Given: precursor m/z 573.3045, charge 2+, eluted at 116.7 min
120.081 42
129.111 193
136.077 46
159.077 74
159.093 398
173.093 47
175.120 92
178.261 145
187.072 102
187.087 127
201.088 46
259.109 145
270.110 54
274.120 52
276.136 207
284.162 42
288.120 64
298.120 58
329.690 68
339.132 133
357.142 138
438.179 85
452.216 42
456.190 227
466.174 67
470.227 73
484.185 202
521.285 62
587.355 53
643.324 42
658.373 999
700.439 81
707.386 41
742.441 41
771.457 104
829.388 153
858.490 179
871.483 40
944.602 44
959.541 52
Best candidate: DATSLPLIC(+57.02)R [near certain, 99%]
Modifications: carbamidomethylation on C9; Monoisotopic mass: 1144.5910 Da; Mass error: +3.0 ppm; Backbone bonds with an ion: 5 of 9; Observed mass: 1144.594 Da; Order not fixed by the main ion series: D1-A2, P6-C9
Peak identities:
  159.077 a2
  173.093 int(AT)
  175.120 y1
  187.072 b2
  270.110 b3-H2O
  288.120 b3
  329.690 y5^2
  357.142 b4-H2O
  470.227 b5-H2O
  658.373 y5
  771.457 y6
  858.490 y7
  959.541 y8

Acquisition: The sample was obtained from Rhizobium etli CFN 42. Conditions of this sample: strain: CFN42; material: bacteroids from root nodules; setting: symbiosis with Phaseolus vulgaris; time: 18 days post-inoculation. Protease used: trypsin. Acquired on LTQ with HCD.